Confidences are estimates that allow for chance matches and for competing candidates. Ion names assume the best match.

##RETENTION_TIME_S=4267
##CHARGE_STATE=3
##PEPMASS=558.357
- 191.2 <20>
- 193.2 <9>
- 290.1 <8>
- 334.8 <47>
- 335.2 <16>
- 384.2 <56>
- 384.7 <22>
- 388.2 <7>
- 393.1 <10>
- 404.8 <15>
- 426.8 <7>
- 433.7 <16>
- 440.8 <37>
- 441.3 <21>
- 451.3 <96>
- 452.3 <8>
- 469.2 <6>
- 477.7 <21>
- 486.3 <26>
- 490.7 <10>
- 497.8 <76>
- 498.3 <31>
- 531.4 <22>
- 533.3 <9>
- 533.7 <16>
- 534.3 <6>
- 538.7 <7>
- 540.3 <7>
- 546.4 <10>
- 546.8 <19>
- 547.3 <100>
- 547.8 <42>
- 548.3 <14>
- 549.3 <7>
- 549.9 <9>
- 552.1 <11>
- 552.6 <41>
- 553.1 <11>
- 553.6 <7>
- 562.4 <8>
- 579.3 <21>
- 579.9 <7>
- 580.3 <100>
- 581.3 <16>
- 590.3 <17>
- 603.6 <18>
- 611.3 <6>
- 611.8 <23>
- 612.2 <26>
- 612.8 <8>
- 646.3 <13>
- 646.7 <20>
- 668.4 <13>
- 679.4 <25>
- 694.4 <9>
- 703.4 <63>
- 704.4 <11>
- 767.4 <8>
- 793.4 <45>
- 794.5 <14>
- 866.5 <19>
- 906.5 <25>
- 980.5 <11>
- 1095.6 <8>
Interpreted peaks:
y2 580.3
b7^2 547.3
y1 451.3
b6^2 497.8
b4^2 384.2
b3^2 334.8
y4 793.4
precursor-18^3 552.6
b5^2 440.8
y5 906.5
y3 679.4
b8^2 611.8
b2 531.4
y2 M+1 581.3
y4 M+1 794.5
b3 668.4
y1 M+1 452.3
b4 767.4
y4-18^2 388.2
Putative IDs:
1. (+304.21)-LIHVLNVEK(+304.21) | 0.99
Mods: a TMTpro tag on the N-terminus and a TMTpro tag on K9
Calculated mass: 1672.0533 Da
Share of listed intensity explained: 53%
Bond coverage: 7 of 8
Source protein: WD repeat-containing protein 62 (WDR62, O43379)
Protein's organism: Homo sapiens
Precursor neutral mass: 1672.049 Da
Order not fixed by the main ion series: L1-I2

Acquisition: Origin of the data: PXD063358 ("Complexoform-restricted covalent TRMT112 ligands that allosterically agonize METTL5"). Taxon: Homo sapiens. Experimental condition: strain: Ramos; material: cells; extract: streptavidin enrichment of probe-labelled proteins (protein-directed ABPP); method: TMT multiplex, MS3, Orbitrap; multiplexed conditions: DMSO or competitors FWG-1A, FWG-1B, FWG-2A, FWG-2B (50 µM, 3 h) followed by alkyne probes FWG-3A, FWG-3B, FWG-4A, FWG-4B (10 µM, 1 h); fraction: 10. The proteins had been digested by trypsin. Frag. method: CID. Fragment masses are of low resolution, good to about 0.5 m/z.